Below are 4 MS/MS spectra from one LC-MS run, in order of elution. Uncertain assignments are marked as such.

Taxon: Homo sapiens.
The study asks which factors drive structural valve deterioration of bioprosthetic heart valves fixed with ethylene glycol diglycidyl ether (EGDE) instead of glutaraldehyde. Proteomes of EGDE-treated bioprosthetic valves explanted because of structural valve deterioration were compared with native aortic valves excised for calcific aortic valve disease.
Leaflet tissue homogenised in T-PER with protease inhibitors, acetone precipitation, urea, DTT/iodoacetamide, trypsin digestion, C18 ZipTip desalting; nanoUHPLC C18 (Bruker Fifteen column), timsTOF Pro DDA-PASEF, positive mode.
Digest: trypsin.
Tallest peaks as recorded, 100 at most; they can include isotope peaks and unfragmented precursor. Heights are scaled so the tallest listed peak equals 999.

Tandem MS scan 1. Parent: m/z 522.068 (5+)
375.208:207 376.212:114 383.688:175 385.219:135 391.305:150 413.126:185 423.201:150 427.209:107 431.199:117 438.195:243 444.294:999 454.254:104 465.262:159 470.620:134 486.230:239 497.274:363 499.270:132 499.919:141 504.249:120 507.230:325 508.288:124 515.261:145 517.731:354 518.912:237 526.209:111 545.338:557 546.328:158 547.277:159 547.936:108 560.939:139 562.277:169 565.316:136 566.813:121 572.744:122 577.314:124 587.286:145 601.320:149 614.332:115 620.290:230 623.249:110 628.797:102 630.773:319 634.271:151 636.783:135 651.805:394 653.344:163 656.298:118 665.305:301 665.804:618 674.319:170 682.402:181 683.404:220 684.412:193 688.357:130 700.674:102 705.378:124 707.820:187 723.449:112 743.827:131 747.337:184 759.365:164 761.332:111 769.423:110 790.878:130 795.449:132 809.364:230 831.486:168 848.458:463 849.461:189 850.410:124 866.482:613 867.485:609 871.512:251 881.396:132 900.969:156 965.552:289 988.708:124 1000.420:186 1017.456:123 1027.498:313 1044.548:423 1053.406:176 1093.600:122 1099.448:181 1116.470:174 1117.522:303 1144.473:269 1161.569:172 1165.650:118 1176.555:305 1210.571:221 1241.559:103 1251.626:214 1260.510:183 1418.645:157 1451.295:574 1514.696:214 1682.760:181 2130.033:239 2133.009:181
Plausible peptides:
1. (cam)-KPVDEYKDC(cam)HLAQVPSHTVVAR (speculative)
2. K(cam)PVDEYKDC(cam)HLAQVPSHTVVAR (speculative)
3. KPVD(cam)EYKDC(cam)HLAQVPSHTVVAR (speculative)
The site of the modification is ambiguous.
Peak labels (first sequence):
* 444.294 = y(4)
* 866.482 = y(8)
* 867.485 = y(8) M+1
* 545.338 = y(5)
* 848.458 = y(8)-H2O
* 497.274 = b(4)
* 665.305 = b(10)++
* 965.552 = y(9)
* 849.461 = y(8)-H2O M+1
* 413.126 = int(DC(cam)H)
* 682.402 = y(6)
* 900.969 = y(16)-NH3++
* 423.201 = int(PSHT)
* 385.219 = y(7)++
* 1093.600 = y(10)
* 656.298 = b(10)-H2O++
* 526.209 = int(DC(cam)HL)
* 769.423 = y(7)
* 547.936 = b(13)+++

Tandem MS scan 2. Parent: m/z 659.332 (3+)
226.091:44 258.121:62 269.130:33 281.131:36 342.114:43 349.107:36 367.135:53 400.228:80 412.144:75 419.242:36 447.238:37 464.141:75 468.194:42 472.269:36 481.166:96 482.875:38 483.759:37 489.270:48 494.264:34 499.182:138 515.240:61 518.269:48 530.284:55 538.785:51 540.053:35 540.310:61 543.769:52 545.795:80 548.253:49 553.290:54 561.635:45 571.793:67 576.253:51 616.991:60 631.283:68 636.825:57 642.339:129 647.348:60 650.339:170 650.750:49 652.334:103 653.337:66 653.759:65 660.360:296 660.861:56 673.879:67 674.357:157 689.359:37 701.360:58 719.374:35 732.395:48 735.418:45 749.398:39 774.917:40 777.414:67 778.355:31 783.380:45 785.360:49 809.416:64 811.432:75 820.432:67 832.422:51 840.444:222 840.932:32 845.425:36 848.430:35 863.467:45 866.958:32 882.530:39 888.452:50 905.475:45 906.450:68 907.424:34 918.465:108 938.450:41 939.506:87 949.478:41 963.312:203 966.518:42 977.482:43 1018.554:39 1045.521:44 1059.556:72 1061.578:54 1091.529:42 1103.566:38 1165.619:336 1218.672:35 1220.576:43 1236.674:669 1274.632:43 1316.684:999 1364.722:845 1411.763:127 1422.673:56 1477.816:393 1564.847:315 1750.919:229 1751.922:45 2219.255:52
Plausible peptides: unknown

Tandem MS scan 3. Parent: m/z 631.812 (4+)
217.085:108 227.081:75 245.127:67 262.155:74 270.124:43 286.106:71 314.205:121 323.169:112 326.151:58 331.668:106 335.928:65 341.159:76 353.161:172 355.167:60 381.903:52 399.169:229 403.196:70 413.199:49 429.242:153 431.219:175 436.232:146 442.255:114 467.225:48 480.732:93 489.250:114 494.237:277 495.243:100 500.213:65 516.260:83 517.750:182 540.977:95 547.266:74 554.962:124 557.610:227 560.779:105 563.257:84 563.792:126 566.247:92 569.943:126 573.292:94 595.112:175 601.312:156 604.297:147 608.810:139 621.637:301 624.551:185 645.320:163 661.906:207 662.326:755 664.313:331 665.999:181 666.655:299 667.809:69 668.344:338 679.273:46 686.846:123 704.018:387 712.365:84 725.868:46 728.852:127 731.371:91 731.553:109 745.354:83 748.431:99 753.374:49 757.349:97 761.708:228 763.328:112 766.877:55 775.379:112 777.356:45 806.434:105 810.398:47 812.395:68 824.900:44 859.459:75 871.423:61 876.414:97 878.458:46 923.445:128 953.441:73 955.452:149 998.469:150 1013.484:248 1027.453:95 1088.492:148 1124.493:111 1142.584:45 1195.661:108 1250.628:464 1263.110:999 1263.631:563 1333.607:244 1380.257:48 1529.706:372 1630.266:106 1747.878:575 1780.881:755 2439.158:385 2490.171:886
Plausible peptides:
1. GAFAS(-h2o)LSELHC(cam)DKLHVDPENFR (speculative)
Peak labels:
* 662.326 = y(5)
* 1747.878 = b(16)
* 1529.706 = y(12)
* 621.637 = b(17)+++
* 1013.484 = y(8)
* 998.469 = y(16)++
* 436.232 = y(3)
* 923.445 = b(17)-NH3++
* 563.792 = y(9)++
* 489.250 = b(10)-H2O++
* 331.668 = y(5)++
* 876.414 = y(7)
* 745.354 = b(8)
* 547.266 = y(4)-H2O
* 467.225 = int(SELH)
* 777.356 = y(6)
* 824.900 = b(15)++

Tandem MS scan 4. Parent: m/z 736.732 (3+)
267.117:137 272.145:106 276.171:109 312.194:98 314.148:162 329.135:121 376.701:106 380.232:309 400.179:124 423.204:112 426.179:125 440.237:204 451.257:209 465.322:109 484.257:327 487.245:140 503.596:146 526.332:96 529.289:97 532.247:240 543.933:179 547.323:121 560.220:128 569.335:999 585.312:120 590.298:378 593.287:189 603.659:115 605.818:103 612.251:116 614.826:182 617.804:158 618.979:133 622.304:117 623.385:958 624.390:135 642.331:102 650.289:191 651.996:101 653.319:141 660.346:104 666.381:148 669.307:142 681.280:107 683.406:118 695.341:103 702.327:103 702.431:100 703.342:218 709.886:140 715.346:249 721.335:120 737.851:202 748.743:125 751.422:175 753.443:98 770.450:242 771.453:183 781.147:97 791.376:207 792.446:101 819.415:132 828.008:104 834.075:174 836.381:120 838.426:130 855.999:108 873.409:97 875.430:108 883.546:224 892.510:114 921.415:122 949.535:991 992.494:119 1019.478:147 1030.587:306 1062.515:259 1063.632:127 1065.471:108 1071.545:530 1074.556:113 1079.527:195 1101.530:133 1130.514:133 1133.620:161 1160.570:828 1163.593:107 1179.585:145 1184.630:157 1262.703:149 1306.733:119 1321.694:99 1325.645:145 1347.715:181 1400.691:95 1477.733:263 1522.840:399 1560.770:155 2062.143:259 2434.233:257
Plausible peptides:
1. C(cam)PAPELLGGPSVFLFPPK(cam)PK (speculative)
Peak labels:
* 623.385 = y(5)
* 1160.570 = b(12)-H2O
* 1030.587 = y(8)
* 770.450 = y(6)
* 883.546 = y(7)
* 1079.527 = b(11)
* 650.289 = b(6)-H2O
* 771.453 = y(6) M+1
* 1325.645 = b(13)
* 624.390 = y(5) M+1
* 838.426 = b(8)
* 426.179 = b(4)
* 992.494 = b(10)
* 312.194 = y(5)++
* 753.443 = y(6)-NH3
* 526.332 = y(4)